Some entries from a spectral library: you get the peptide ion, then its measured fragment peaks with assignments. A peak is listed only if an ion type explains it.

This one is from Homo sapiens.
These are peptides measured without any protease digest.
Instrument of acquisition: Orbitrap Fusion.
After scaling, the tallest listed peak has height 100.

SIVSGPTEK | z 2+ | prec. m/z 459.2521
[
102.05/3 Imm-E
147.11/7 y1
155.08/4 int GP
159.11/13 int VS-CO
171.11/4 int PT-CO
173.13/100 a2
187.11/4 int VS
199.11/3 int PT
201.12/20 b2
238.12/5 int GPT-H2O
242.11/5 int SGP
256.13/4 int GPT
258.15/6 y2-H2O
276.16/5 y2
377.20/4 y3
385.17/3 int GPTE
456.25/3 y4-H2O
474.26/12 y4
513.27/3 y5-H2O
531.28/24 y5
600.30/4 y6-H2O
618.31/50 y6
699.37/6 y7-H2O
717.38/51 y7
]
P(correct): 99%